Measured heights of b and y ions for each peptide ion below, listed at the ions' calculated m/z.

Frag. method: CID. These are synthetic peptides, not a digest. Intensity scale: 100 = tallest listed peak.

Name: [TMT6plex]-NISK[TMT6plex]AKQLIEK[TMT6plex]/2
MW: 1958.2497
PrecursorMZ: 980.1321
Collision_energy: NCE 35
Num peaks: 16
376.28 49 y1
486.82 7 b5²⁺
505.32 37 y2
529.84 3 y7²⁺
614.89 38 b7²⁺
618.40 29 y3
671.43 21 b8²⁺
727.98 8 b9²⁺
731.49 27 y4
792.50 11 b10²⁺
901.59 100 b4
1058.68 25 y7
1228.78 24 b7
1341.86 33 b8
1454.95 29 b9
1583.99 33 b10

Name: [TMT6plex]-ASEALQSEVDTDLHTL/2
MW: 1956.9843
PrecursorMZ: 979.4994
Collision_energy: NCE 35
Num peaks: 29
301.21 4 b1
370.21 15 y3
388.24 3 b2
483.29 12 y4
517.28 1 b3
565.27 2 y10²⁺
588.32 1 b4
598.32 5 y5
701.40 8 b5
721.36 2 y13²⁺
785.88 60 y14²⁺
814.39 19 y7
829.40 4 y15²⁺
863.43 83 b14²⁺
913.95 87 b15²⁺
916.49 19 b7
1042.51 4 y9
1045.54 37 b8
1129.54 12 y10
1144.60 35 b9
1257.60 5 y11
1259.63 69 b10
1360.68 10 b11
1370.68 4 y12
1441.72 6 y13
1475.71 86 b12
1570.76 7 y14
1588.79 100 b13
1657.79 4 y15

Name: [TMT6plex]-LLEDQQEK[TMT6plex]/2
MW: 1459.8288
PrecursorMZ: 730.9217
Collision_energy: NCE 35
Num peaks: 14
343.25 23 b1
376.28 28 y1
456.34 17 b2
505.32 16 y2
585.38 23 b3
633.38 10 y3
700.41 100 b4
761.44 61 y4
828.47 10 b5
876.46 24 y5
956.53 7 b6
1005.51 21 y6
1085.57 23 b7
1118.59 34 y7

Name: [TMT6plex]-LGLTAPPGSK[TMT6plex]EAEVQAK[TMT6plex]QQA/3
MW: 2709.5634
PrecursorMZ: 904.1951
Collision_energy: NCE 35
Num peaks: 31
343.25 3 b1
400.28 6 b2
513.36 13 b3
614.41 19 b4
685.44 34 b5
690.93 4 b10²⁺
703.43 8 y4
755.46 16 b11²⁺
774.47 9 y5
782.50 2 b6
790.97 9 b12²⁺
844.49 5 y11²⁺
855.50 30 b13²⁺
879.55 3 b7
888.01 3 y12²⁺
916.52 2 y13²⁺
936.57 4 b8
965.04 9 y14²⁺
969.06 16 b15²⁺
1001.59 11 y7
1004.58 14 b16²⁺
1013.57 100 y15²⁺
1049.09 22 y16²⁺
1099.61 25 y17²⁺
1130.64 6 y8
1156.15 3 y18²⁺
1183.21 4 b17²⁺
1184.67 14 y19²⁺
1201.67 10 y9
1247.24 1 b18²⁺
1330.72 3 y10

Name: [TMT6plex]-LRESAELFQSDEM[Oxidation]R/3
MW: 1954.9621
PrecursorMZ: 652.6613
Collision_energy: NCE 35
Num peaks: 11
322.15 12 y2
451.20 12 y3
458.26 29 b6²⁺
514.80 12 b7²⁺
588.33 24 b8²⁺
695.88 6 b10²⁺
753.39 100 b11²⁺
781.31 6 y6
817.91 71 b12²⁺
915.51 6 b6
1028.59 6 b7